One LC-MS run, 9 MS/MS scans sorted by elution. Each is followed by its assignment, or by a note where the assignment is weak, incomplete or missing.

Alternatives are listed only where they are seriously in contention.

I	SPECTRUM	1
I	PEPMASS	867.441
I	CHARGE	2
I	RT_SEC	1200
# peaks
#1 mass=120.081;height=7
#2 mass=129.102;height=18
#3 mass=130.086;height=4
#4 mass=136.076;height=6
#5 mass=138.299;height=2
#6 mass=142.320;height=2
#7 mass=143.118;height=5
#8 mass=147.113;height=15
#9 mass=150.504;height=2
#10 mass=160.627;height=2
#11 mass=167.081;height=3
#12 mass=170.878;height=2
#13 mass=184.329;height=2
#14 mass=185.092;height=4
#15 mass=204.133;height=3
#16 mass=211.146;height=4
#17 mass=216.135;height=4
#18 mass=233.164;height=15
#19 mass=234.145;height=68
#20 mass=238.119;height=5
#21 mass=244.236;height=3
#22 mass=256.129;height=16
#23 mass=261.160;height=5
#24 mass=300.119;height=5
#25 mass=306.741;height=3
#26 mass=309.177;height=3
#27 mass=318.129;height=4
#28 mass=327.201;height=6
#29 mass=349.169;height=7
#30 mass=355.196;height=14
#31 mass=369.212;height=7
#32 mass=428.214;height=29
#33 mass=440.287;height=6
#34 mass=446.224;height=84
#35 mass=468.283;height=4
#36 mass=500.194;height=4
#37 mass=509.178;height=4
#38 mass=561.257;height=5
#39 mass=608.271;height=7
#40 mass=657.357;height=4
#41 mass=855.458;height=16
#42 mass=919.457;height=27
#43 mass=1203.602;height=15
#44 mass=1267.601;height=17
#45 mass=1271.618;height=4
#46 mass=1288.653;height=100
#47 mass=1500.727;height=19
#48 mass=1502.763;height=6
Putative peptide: FIELANRDTIDPN(deam)SK
Confidence in the match: high
Modified residues: deamidation on N13 | Chemical formula: C75H120N20O27 | Protein match: Putative peptidyl-prolyl cis-trans isomerase HP_0175 (HP_0175, P56112) | Observed mass: 1732.867 Da
Ion assignments: 147.113 y1, 234.145 y2, 349.169 y3, 446.224 y4, 561.257 y5, 261.160 b2, 1288.653 b11, 1500.727 b13, 129.102 y1-H2O, 130.086 y1-NH3, 216.135 y2-H2O, 428.214 y4-H2O, 1271.618 b11-NH3, 233.164 a2, 300.119 internal PN(deam)S, 120.081 immonium F

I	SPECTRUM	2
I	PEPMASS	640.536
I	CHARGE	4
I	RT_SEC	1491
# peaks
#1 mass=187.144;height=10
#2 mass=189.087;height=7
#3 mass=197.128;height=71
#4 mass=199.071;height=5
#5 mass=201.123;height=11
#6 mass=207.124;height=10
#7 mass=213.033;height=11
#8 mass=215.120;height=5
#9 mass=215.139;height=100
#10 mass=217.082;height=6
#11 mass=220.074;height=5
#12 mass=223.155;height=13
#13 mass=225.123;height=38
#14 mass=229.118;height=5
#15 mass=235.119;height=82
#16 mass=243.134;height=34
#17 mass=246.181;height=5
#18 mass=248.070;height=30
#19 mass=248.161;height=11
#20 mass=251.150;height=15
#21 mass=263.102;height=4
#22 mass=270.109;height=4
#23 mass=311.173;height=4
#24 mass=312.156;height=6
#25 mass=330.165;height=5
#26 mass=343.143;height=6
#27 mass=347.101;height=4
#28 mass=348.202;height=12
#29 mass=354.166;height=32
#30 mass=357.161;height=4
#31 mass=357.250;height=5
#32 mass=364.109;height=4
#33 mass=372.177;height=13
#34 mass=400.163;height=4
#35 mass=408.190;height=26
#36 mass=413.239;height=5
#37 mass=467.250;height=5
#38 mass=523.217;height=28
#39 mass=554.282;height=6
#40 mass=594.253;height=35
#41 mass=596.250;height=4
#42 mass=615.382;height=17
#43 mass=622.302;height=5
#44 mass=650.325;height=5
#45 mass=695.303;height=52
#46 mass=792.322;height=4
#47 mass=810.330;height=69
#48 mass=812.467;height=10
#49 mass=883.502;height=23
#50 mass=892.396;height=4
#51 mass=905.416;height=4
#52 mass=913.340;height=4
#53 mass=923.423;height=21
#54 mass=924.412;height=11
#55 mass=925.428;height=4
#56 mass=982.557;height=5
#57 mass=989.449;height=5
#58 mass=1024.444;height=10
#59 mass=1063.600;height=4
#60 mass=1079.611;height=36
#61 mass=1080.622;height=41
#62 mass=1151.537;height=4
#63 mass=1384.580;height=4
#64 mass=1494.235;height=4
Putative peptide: PHIQSSHSN(deam)HFDFTLDTADC(cam)TK
Confidence in the match: high
Modified residues: deamidation on N9 and carbamidomethylation on C20 | Chemical formula: C109H159N31O39S | Observed mass: 2558.115 Da
Ion assignments: 248.161 y2, 408.190 y3, 523.217 y4, 594.253 y5, 695.303 y6, 810.330 y7, 923.423 y8, 235.119 b2, 348.202 b3, 650.325 b6, 989.449 b9, 792.322 y7-H2O, 924.412 b16-NH3++, 207.124 a2, 312.156 internal TLD-H2O, 330.165 internal TLD, 347.101 internal ADC(cam), 400.163 internal N(deam)HF

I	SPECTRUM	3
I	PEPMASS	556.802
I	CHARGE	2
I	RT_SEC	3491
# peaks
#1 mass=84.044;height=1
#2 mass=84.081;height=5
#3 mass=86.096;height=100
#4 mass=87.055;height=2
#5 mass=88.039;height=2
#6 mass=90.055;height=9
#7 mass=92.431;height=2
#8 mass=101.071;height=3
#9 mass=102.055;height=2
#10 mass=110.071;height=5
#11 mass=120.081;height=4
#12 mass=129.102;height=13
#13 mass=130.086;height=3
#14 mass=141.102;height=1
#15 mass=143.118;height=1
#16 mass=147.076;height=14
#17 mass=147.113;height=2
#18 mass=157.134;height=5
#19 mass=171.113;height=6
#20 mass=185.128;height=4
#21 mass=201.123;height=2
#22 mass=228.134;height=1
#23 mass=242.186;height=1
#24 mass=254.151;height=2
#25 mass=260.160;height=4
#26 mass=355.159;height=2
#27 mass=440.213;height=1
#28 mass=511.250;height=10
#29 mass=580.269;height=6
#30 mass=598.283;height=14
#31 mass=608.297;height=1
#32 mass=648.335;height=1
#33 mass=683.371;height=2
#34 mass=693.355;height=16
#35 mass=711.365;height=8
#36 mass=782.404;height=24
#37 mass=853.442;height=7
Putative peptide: (cam)-VPEGASIAALGA
Confidence in the match: moderate
Observed mass: 1111.589 Da
Ion assignments: 90.055 y1, 147.076 y2, 260.160 y3, 254.151 b2, 440.213 b4, 511.250 b5, 598.283 b6, 711.365 b7, 782.404 b8, 853.442 b9, 580.269 b6-H2O, 693.355 b7-H2O, 129.102 a1, 683.371 a7, 143.118 internal LG-CO, 157.134 internal IA-CO, 171.113 internal LG, 185.128 internal IA, 201.123 internal SI, 355.159 internal PEGA, 84.044 immonium E-H2O, 86.096 immonium L/I, 102.055 immonium E

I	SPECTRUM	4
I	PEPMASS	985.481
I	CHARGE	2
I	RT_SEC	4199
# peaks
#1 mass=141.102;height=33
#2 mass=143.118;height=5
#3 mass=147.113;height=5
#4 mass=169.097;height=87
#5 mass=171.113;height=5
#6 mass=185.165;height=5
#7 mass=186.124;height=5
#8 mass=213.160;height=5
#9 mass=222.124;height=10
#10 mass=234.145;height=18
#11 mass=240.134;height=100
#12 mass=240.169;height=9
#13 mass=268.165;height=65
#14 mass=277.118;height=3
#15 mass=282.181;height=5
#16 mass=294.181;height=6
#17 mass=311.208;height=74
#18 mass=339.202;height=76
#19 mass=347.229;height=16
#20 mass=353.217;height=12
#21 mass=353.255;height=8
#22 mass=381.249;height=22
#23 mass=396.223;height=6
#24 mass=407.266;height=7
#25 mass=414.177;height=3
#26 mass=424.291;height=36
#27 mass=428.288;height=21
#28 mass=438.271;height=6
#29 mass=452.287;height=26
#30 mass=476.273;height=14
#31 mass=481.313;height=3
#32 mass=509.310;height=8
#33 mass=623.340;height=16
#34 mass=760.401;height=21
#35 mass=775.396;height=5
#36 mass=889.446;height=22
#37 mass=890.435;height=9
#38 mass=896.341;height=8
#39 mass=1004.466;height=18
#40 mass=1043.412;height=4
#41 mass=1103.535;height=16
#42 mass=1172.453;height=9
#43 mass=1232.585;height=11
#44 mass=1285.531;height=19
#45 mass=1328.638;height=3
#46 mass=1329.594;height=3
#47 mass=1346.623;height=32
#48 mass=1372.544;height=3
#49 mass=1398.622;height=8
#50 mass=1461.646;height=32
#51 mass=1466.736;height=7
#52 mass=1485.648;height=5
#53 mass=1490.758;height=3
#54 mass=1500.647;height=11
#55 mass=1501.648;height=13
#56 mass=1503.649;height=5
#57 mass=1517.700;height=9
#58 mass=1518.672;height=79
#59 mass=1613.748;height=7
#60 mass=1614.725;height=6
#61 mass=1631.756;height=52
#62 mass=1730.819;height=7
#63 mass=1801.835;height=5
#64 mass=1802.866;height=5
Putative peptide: APAVLGN(deam)NEVDEHFELSK
Confidence in the match: high
Also possible: APAVLGNN(deam)EVDEHFELSK, very low
The peaks do not settle the modification site.
Modified residues: deamidation on N7 | Chemical formula: C86H132N22O31 | Protein match: Alkyl hydroperoxide reductase C (ahpC, P21762) | Observed mass: 1968.947 Da
Ion assignments, taking the likeliest candidate: 147.113 y1, 234.145 y2, 347.229 y3, 476.273 y4, 623.340 y5, 760.401 y6, 889.446 y7, 1004.466 y8, 1103.535 y9, 1232.585 y10, 1346.623 y11, 1461.646 y12, 1518.672 y13, 1631.756 y14, 1730.819 y15, 169.097 b2, 240.134 b3, 339.202 b4, 452.287 b5, 509.310 b6, 1500.647 y13-H2O, 1501.648 y13-NH3, 1613.748 y14-H2O, 1614.725 y14-NH3, 222.124 b3-H2O, 1329.594 b13-H2O, 141.102 a2, 311.208 a4, 424.291 a5, 481.313 a6, 143.118 internal AV-CO, 171.113 internal AV, 185.165 internal VL-CO, 213.160 internal VL, 268.165 internal PAV, 277.118 internal FE, 381.249 internal PAVL, 414.177 internal EHF, 438.271 internal PAVLG

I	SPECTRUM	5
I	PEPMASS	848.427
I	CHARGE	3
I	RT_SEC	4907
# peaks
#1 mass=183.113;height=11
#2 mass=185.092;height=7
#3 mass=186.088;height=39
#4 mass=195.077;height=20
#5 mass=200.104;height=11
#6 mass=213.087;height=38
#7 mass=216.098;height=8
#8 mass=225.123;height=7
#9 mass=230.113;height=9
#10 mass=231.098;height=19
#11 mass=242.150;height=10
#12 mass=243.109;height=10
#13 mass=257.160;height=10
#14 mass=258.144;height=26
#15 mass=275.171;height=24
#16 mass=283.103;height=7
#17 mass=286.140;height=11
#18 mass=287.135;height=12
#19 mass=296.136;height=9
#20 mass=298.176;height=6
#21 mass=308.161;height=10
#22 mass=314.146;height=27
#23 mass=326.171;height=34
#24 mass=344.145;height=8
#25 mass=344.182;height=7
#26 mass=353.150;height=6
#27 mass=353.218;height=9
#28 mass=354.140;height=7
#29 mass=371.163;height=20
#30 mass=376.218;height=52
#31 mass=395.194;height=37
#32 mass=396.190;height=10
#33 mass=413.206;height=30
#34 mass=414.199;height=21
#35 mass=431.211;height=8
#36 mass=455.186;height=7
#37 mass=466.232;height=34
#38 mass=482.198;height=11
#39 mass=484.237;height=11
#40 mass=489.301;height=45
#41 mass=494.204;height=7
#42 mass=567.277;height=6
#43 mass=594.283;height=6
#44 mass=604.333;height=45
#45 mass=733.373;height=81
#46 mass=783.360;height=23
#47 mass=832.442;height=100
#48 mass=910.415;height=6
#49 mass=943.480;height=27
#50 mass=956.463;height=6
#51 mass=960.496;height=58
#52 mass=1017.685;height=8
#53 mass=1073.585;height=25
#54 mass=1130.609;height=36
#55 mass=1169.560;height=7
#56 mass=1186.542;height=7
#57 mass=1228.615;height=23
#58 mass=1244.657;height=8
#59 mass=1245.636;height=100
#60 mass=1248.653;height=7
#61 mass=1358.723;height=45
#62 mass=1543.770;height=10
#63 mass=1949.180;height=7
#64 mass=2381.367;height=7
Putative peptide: ETISAQNGAQGQLN(deam)GLQVEDLTQK
Confidence in the match: very high
Modified residues: deamidation on N14 | Chemical formula: C105H175N31O42 | Observed mass: 2542.259 Da
Ion assignments: 275.171 y2, 376.218 y3, 489.301 y4, 604.333 y5, 733.373 y6, 832.442 y7, 960.496 y8, 1073.585 y9, 1130.609 y10, 1245.636 y11, 1358.723 y12, 231.098 b2, 344.182 b3, 431.211 b4, 257.160 y2-H2O, 258.144 y2-NH3, 943.480 y8-NH3, 1228.615 y11-NH3, 213.087 b2-H2O, 326.171 b3-H2O, 413.206 b4-H2O, 484.237 b5-H2O, 783.360 b8-H2O, 186.088 internal QG, 200.104 internal AQ, 230.113 internal TQ, 242.150 internal QL, 243.109 internal QN, 286.140 internal LN(deam)G, 287.135 internal SAQ, 314.146 internal AQN, 344.145 internal VED, 414.199 internal GQLN(deam)

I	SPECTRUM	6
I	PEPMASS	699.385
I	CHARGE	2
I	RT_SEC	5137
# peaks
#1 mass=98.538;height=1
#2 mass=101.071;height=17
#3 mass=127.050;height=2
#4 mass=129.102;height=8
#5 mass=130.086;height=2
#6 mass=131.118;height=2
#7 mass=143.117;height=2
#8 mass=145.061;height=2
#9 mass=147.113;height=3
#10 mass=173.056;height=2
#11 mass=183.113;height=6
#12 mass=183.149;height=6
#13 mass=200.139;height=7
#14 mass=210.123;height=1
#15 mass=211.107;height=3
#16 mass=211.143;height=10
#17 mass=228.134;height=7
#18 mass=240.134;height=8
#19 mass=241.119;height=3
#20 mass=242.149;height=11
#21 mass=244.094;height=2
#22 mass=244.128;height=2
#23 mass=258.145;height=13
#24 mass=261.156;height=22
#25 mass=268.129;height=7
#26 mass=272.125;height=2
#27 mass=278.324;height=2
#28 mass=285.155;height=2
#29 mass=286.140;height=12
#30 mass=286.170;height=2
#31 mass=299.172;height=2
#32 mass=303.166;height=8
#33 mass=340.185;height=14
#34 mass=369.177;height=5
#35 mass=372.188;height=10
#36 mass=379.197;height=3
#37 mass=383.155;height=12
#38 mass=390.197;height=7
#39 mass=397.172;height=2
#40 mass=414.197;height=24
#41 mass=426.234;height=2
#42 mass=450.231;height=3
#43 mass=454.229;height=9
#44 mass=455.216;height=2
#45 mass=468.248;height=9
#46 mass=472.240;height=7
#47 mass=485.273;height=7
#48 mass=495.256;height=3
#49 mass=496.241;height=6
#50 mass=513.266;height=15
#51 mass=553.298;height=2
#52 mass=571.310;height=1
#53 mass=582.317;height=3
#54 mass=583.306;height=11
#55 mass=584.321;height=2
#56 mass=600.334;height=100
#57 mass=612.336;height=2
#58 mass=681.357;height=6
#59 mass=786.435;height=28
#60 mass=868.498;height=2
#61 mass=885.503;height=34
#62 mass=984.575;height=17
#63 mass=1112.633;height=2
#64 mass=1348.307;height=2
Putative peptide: N(deam)GLQVVSVPLENK
Confidence in the match: very high
Modified residues: deamidation on N1 | Chemical formula: C61H104N16O21 | Protein match: Zinc protease PqqE (pqqE, O25656) | Observed mass: 1396.755 Da
Ion assignments: 147.113 y1, 261.156 y2, 390.197 y3, 600.334 y5, 786.435 y7, 885.503 y8, 984.575 y9, 1112.633 y10, 173.056 b2, 286.140 b3, 414.197 b4, 513.266 b5, 612.336 b6, 129.102 y1-H2O, 130.086 y1-NH3, 244.128 y2-NH3, 372.188 y3-H2O, 485.273 y4-H2O, 583.306 y5-NH3, 268.129 b3-H2O, 397.172 b4-NH3, 495.256 b5-H2O, 496.241 b5-NH3, 681.357 b7-H2O, 145.061 a2, 258.145 a3, 183.149 internal PL-CO, 200.139 internal QV-CO, 211.143 internal PL, 228.134 internal QV, 242.149 internal LQ, 244.094 internal EN, 299.172 internal GLQ, 340.185 internal PLE, 454.229 internal PLEN, 101.071 immonium Q

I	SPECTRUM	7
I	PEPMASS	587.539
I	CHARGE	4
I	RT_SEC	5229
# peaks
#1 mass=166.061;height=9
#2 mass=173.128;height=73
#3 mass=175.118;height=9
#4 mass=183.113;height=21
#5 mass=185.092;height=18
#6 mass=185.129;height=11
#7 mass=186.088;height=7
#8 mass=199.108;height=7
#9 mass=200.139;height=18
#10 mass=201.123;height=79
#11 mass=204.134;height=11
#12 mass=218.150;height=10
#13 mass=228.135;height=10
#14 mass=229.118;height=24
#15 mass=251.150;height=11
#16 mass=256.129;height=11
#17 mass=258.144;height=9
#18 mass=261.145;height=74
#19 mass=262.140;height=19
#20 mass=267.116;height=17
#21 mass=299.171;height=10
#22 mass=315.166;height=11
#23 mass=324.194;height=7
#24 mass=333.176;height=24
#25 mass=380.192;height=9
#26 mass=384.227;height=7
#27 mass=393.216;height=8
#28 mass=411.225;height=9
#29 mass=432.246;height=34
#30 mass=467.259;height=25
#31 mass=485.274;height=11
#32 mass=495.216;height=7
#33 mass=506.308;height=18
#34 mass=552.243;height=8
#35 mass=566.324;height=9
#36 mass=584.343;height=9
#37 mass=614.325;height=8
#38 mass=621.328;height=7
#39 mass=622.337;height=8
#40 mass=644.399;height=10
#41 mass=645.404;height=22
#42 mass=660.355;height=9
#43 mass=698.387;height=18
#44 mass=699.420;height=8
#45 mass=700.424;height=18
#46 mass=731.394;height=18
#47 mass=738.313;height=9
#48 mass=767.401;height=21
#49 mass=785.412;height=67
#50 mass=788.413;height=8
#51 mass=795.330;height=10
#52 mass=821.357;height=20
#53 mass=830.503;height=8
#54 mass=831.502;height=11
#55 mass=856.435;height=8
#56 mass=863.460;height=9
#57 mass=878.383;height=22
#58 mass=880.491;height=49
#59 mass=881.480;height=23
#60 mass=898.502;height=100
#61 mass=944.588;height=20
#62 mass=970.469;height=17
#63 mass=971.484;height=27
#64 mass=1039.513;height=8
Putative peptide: not identified
Observed mass: 2346.127 Da

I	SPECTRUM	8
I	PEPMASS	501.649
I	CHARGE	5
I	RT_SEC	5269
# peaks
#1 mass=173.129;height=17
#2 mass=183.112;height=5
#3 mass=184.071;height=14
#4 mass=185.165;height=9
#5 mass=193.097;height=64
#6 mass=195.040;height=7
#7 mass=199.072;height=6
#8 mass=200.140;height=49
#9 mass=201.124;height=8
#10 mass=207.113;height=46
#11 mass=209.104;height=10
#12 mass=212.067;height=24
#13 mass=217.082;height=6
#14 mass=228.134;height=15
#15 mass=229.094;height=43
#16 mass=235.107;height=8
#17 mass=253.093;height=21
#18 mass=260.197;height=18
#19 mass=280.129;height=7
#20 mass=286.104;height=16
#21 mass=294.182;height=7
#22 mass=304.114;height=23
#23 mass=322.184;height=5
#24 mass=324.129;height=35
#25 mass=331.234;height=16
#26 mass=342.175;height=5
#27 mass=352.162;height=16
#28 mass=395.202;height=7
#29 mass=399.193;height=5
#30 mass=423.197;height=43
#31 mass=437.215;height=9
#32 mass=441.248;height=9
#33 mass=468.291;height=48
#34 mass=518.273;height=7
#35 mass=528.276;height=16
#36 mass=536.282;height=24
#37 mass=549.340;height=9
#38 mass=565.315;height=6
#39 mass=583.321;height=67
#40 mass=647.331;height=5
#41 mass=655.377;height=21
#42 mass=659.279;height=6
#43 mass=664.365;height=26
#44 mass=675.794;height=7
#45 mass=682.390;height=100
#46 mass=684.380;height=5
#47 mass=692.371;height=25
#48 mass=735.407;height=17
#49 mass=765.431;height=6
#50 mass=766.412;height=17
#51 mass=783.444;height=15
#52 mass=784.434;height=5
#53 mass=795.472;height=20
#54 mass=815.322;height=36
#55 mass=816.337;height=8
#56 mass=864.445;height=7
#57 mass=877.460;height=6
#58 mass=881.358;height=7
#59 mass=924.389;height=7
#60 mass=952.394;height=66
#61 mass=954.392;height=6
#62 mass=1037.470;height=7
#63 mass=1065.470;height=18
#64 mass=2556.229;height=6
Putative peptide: AYEH(cam)EQHISESINNIVDHAIK
Confidence in the match: very low
Also possible: (cam)-AYEHEQHISESINNIVDHAIK, very low; AYEHE(cam)QHISESINNIVDHAIK, very low; AYE(cam)HEQHISESINNIVDHAIK, very low
The peaks do not settle the modification site.
Observed mass: 2503.209 Da
Ion assignments, taking the likeliest candidate: 260.197 y2, 331.234 y3, 468.291 y4, 583.321 y5, 682.390 y6, 228.134 y6+++, 795.472 y7, 518.273 y14+++, 235.107 b2, 815.322 b6, 952.394 b7, 1065.470 b8, 565.315 y5-H2O, 664.365 y6-H2O, 675.794 b11-H2O++, 207.113 a2, 924.389 a7, 173.129 internal IS-CO, 183.112 internal IS-H2O, 199.072 internal SE-H2O, 201.124 internal IS, 209.104 internal HA, 217.082 internal SE, 229.094 internal NN, 253.093 internal DH, 286.104 internal SES-H2O, 304.114 internal SES, 324.129 internal EH(cam), 342.175 internal INN, 352.162 internal VDH, 423.197 internal VDHA, 437.215 internal DHAI, 441.248 internal NNIV

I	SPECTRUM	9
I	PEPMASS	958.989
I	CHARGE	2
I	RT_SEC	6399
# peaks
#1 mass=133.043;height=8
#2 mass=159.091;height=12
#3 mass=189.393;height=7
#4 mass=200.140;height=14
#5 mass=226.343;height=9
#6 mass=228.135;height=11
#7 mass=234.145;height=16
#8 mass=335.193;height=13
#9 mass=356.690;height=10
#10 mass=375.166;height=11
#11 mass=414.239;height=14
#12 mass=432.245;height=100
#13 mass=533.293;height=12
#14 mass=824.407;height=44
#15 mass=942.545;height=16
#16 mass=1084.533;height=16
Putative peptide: PGYGVHNVFINWTPTSK
Confidence in the match: high
Modified residues: none | Chemical formula: C90H129N23O24 | Observed mass: 1915.963 Da
Ion assignments: 234.145 y2, 335.193 y3, 432.245 y4, 533.293 y5, 375.166 b4, 824.407 b8, 414.239 y4-H2O, 200.140 internal IN-CO, 228.135 internal IN, 159.091 immonium W

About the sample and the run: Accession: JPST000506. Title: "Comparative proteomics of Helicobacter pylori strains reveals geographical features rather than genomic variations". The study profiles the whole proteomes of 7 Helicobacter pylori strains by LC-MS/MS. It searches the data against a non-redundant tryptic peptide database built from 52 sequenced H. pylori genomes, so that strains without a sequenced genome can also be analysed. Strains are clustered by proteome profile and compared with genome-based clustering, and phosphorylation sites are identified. Sample details: organism: Helicobacter pylori. Protease: trypsin.